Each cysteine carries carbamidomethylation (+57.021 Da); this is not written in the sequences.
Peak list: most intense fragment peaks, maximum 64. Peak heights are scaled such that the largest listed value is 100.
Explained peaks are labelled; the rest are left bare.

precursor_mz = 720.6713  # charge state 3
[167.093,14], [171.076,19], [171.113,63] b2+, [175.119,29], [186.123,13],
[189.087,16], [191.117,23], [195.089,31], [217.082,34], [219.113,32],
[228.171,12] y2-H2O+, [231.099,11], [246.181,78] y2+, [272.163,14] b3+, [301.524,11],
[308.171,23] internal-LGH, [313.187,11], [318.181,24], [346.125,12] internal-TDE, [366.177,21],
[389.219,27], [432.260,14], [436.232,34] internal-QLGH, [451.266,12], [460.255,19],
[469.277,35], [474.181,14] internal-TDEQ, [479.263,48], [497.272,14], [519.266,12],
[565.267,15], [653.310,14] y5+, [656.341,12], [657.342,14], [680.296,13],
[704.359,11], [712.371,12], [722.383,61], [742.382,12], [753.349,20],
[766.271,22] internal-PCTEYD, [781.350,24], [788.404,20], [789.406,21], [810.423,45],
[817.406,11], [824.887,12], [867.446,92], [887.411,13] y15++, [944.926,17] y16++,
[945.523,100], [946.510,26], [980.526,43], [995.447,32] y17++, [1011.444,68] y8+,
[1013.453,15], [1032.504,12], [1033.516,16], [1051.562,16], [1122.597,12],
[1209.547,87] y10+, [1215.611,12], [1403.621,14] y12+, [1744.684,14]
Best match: GITDEQLGHPTPCTEYDVK
Match confidence: 90%
Modified residues: only the fixed ones | Formula: C92H142N24O34S | Monoisotopic mass: 2158.9841 Da | Mass error: +3.7 ppm | Bonds covered: 8 of 18 | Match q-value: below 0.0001 | Residues whose order the peaks leave open: G1-I2, E5-L7, G8-H9, P10-T11, P12-T14, E15-D17, V18-K19
Looks chimeric with: AFVAALGPASAHTAR/2 at m/z 720.39, with y1+ 175.119, b2+ 219.113, b3+ 318.181, b4+ 389.219, b5+ 460.255, y8+ 810.423, y9+ 867.446, y10+ 980.526, y11+ 1051.562, y12+ 1122.597

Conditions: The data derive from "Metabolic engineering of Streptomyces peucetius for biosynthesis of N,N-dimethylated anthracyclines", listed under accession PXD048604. Derived from Streptomyces peucetius subsp. caesius. The protease used was trypsin. The peptide ions were fragmented by HCD; the mass spectrometer was Q Exactive HF.